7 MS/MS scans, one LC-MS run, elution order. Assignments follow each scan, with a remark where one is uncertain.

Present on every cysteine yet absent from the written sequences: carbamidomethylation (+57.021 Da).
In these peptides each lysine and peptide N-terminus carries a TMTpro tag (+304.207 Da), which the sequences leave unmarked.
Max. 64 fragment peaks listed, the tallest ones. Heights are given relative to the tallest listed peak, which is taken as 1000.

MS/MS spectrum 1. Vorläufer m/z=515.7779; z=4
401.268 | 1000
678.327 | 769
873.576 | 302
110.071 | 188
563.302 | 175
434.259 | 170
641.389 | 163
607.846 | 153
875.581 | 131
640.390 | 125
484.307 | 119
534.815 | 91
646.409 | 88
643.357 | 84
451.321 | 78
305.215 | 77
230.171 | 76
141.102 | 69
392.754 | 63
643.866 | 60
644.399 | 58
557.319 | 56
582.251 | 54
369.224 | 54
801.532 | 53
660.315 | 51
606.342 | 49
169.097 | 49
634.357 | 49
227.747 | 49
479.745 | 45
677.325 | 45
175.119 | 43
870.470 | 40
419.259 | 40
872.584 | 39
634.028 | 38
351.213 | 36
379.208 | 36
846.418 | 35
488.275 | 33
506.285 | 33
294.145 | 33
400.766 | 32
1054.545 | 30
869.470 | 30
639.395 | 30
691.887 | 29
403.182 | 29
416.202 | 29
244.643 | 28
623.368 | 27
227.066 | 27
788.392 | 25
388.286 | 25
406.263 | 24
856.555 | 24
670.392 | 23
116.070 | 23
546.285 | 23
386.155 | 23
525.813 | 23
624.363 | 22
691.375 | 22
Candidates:
- EEDPATGT(-18.01)GDPPRK 0.55
- EEDPATGTGD(-18.01)PPRK 0.25
- EEDPAT(-18.01)GTGDPPRK 0.05
Fragment ions for the first candidate: int. PA-CO = 141.10; int. PA = 169.10; intact tag = 305.22; int. PPR = 351.21; y4-NH3²⁺ = 392.75; y4²⁺ = 401.27; a1 = 406.26; b1 = 434.26; y1 = 451.32; y8²⁺ = 557.32; b2 = 563.30; y9²⁺ = 607.85; y10-H2O²⁺ = 634.36; y10²⁺ = 643.36; b3-H2O = 660.32; b3 = 678.33; y11²⁺ = 691.89; y4 = 801.53; b5 = 846.42

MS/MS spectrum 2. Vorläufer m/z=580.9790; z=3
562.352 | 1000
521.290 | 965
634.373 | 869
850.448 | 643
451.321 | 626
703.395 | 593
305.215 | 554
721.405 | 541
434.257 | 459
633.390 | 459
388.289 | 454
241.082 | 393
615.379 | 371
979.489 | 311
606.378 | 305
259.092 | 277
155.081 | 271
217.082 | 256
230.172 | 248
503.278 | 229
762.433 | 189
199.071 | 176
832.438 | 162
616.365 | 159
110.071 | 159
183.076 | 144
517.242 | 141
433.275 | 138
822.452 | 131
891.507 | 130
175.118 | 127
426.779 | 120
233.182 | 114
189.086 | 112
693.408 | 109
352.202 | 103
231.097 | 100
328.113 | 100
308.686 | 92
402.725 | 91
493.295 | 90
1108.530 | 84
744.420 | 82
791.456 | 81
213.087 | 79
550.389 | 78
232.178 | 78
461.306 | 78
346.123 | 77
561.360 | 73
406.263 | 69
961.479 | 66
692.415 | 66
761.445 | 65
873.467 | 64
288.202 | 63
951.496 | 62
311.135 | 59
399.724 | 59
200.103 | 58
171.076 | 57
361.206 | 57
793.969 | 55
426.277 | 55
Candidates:
- ESLSEEEAQ(-17.03)K 0.75
Fragment ions: int. AQ(-17.03)-CO = 155.08; int. AQ(-17.03) = 183.08; int. SE-CO = 189.09; int. SE-H2O = 199.07; int. SE = 217.08; int. EE-CO = 231.10; int. EE-H2O = 241.08; int. EE = 259.09; intact tag = 305.22; y3-NH3²⁺ = 308.69; int. SEE-H2O = 328.11; int. SEE = 346.12; a1 = 406.26; b1 = 434.26; y1 = 451.32; a2 = 493.30; b2-H2O = 503.28; b2 = 521.29; y2 = 562.35; a3 = 606.38; y3-H2O = 615.38; b3-H2O = 616.37; y3 = 633.39; b3 = 634.37; a4 = 693.41; b4-H2O = 703.40; b4 = 721.41; y4-H2O = 744.42; y4 = 762.43; a5 = 822.45; b5-H2O = 832.44; b5 = 850.45; y5-H2O = 873.47; a6 = 951.50; b6-H2O = 961.48; b6 = 979.49; b7 = 1108.53

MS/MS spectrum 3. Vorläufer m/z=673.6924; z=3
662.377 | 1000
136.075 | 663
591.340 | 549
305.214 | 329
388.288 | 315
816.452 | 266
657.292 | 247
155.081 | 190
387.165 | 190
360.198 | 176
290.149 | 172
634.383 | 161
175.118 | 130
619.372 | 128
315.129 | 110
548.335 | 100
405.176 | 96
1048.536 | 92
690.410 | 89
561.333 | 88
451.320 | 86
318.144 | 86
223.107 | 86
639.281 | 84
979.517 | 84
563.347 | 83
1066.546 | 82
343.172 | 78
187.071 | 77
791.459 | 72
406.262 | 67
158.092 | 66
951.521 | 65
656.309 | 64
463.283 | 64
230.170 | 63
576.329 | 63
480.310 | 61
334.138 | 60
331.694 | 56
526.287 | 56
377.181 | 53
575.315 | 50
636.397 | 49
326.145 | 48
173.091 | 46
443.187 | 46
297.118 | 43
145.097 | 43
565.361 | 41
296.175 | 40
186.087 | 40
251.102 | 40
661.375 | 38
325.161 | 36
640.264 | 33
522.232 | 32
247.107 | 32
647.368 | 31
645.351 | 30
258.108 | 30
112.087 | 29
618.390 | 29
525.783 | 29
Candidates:
- TGQAPGYSYT(-18.01)AANK 0.75
- TGQAPGYS(-18.01)YTAANK 0.10
Fragment ions for the first candidate: imm(Y) = 136.08; int. PG = 155.08; int. GQ-CO = 158.09; int. GQ = 186.09; int. YS-CO = 223.11; int. YT(-18.01) = 247.11; int. YS = 251.10; intact tag = 305.21; int. PGY = 318.14; int. SYT(-18.01) = 334.14; int. PGYS = 405.18; b1 = 406.26; y1 = 451.32; b2 = 463.28; y2-NH3 = 548.34; a3 = 563.35; y2 = 565.36; b3 = 591.34; y3-H2O = 618.39; y3-NH3 = 619.37; a4 = 634.38; y3 = 636.40; b4-NH3 = 645.35; b4 = 662.38; y4-NH3 = 690.41; b6 = 816.45; a7 = 951.52; b7 = 979.52; b8-H2O = 1048.54; b8 = 1066.55

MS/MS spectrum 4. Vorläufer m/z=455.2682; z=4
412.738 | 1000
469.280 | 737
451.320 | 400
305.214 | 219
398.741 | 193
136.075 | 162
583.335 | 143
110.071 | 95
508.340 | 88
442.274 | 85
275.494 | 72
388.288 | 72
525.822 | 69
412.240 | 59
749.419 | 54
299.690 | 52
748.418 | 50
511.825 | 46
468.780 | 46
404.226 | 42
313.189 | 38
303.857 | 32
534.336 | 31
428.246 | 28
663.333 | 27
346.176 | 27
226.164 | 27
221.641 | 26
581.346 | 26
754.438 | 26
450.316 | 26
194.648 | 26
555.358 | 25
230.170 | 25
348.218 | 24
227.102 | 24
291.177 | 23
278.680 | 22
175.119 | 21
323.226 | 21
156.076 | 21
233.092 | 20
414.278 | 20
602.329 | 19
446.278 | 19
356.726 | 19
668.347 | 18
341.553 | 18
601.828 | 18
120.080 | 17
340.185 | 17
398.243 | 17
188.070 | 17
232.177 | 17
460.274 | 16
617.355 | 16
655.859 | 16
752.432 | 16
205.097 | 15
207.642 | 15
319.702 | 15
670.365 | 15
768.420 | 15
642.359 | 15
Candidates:
- HRPELID(-18.01)YGK 0.55
Fragment ions: imm(H) = 110.07; imm(Y) = 136.08; b1²⁺ = 221.64; y1²⁺ = 226.16; int. PE = 227.10; b4³⁺ = 275.49; b2-NH3²⁺ = 291.18; b2²⁺ = 299.69; intact tag = 305.21; b5³⁺ = 313.19; int. PEL = 340.19; b3²⁺ = 348.22; b4-NH3²⁺ = 404.23; b4²⁺ = 412.74; a1 = 414.28; b1 = 442.27; y1 = 451.32; b5-H2O²⁺ = 460.27; b5²⁺ = 469.28; y2 = 508.34; b6²⁺ = 525.82; b2-NH3 = 581.35; y8-NH3²⁺ = 602.33; b8²⁺ = 655.86; y4 = 768.42

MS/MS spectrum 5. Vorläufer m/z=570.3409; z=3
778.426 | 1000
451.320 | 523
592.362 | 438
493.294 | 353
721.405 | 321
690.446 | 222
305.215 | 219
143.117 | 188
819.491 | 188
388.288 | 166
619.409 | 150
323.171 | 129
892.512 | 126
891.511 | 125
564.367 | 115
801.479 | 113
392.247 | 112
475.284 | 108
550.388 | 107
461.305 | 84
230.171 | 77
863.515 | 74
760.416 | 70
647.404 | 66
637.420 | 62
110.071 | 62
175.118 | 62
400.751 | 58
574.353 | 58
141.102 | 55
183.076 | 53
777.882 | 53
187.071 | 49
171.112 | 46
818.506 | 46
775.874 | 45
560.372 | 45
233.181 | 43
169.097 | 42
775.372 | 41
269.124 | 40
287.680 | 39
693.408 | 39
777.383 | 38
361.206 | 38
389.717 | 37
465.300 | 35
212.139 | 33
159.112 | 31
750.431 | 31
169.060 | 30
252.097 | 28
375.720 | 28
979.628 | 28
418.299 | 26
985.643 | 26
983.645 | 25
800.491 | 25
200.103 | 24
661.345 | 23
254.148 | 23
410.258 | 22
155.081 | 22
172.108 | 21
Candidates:
- STVEGIQAS(-18.01)VK 0.90
Modified residues: dehydration on S9 | Share of listed intensity explained: 75%
Fragment ions: int. S(-18.01)V-CO = 141.10; int. GI-CO = 143.12; int. EG-H2O = 169.06; int. S(-18.01)V = 169.10; int. GI = 171.11; int. QA-CO = 172.11; int. EG = 187.07; int. QA = 200.10; int. QAS(-18.01) = 269.12; intact tag = 305.22; b1 = 392.25; y5-H2O²⁺ = 400.75; y1 = 451.32; a2 = 465.30; b2-H2O = 475.28; b2 = 493.29; y2 = 550.39; a3 = 564.37; b3-H2O = 574.35; b3 = 592.36; y3 = 619.41; y4 = 690.45; a4 = 693.41; b4 = 721.41; a5 = 750.43; b5-H2O = 760.42; b5 = 778.43; y5-H2O = 800.49; y5-NH3 = 801.48; y5 = 818.51; a6 = 863.52; b6 = 891.51; b6 M+1 = 892.51

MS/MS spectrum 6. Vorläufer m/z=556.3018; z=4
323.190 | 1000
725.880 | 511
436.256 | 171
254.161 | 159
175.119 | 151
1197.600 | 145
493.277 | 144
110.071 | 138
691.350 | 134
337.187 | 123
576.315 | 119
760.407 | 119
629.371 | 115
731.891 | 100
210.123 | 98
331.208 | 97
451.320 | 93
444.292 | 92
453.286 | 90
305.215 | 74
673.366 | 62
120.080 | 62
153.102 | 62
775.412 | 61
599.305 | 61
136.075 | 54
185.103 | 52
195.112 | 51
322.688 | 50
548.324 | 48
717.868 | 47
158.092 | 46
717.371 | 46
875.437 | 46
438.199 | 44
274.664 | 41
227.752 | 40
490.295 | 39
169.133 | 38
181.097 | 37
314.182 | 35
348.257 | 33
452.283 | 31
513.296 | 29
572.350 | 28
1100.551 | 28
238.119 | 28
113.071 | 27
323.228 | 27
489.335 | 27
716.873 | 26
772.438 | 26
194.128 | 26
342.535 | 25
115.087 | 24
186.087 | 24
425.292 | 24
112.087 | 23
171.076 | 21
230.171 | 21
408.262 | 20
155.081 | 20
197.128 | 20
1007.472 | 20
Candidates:
- MGT(-18.01)PVPRPPQDMGQIGVR 0.90
Modified residues: dehydration on T3 | Share of listed intensity explained: 60%
Fragment ions: imm(R-NH3) = 112.09; int. T(-18.01)P-CO = 153.10; y1-NH3 = 158.09; int. PV-CO = 169.13; y1 = 175.12; int. T(-18.01)P = 181.10; int. GQ = 186.09; int. PP = 195.11; int. PV = 197.13; int. GT(-18.01)P = 238.12; int. PR = 254.16; intact tag = 305.22; y3-NH3 = 314.18; y3 = 331.21; int. GT(-18.01)PV = 337.19; a1 = 408.26; b1 = 436.26; int. PPQD = 438.20; y4 = 444.29; b2 = 493.28; b7²⁺ = 513.30; a3 = 548.32; y5 = 572.35; b3 = 576.32; y11²⁺ = 599.31; y6 = 629.37; b4 = 673.37; int. PRPPQD = 691.35; y13-H2O²⁺ = 716.87; y13-NH3²⁺ = 717.37; y13-NH3²⁺ M+1 = 717.87; y13²⁺ = 725.88; b11²⁺ = 731.89; y7 = 760.41; b5 = 772.44; y14²⁺ = 775.41; y8 = 875.44; y10 = 1100.55; y11 = 1197.60

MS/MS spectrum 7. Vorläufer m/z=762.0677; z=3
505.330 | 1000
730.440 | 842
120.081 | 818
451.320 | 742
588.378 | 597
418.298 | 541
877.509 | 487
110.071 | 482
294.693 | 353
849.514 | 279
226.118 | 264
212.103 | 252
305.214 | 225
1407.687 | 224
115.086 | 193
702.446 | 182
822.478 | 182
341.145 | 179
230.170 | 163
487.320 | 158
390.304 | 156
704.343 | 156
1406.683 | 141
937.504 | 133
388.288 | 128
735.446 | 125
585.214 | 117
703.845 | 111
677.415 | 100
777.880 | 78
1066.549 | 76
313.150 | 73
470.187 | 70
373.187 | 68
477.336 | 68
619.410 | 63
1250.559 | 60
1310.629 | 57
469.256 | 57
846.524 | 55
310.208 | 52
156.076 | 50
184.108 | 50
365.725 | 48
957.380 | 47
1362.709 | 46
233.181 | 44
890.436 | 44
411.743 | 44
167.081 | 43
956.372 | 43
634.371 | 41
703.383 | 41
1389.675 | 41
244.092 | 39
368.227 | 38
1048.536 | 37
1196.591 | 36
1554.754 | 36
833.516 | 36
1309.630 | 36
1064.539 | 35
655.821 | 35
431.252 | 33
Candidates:
- LSPQFPNEEDSFHK via the M+1 peak 0.70
- LSPQFPN(+0.98)EEDSFHK 0.15
Fragment ions for the first candidate: imm(H) = 110.07; imm(F) = 120.08; int. PN-CO = 184.11; int. PN = 212.10; int. PQ = 226.12; int. NE = 244.09; y2²⁺ = 294.69; intact tag = 305.21; int. SPQ = 313.15; int. PNE = 341.15; y3²⁺ = 368.23; int. PQF = 373.19; a1 = 390.30; y4²⁺ = 411.74; b1 = 418.30; y1 = 451.32; y5²⁺ = 469.26; int. PNEE = 470.19; a2 = 477.34; b2-H2O = 487.32; b2 = 505.33; int. PNEED = 585.21; y2 = 588.38; a4 = 702.45; y9²⁺ = 703.85; y9²⁺ M+1 = 704.34; b4 = 730.44; y3 = 735.45; y4 = 822.48; a5 = 849.51; b5 = 877.51; y5 = 937.50; y6-H2O = 1048.54; y6 = 1066.55; y8 = 1309.63; y8 M+1 = 1310.63; y9 = 1406.68; y9 M+1 = 1407.69

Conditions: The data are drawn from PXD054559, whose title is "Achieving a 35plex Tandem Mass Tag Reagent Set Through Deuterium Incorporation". The sample originates from Homo sapiens. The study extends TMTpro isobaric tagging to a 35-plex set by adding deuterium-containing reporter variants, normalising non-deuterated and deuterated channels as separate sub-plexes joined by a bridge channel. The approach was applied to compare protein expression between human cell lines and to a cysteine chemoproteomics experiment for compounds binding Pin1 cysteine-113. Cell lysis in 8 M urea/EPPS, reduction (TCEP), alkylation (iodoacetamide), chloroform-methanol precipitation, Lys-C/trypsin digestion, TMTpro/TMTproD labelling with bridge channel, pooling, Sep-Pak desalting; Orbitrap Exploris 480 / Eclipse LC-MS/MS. Digestion was done with trypsin. Fragmented by HCD.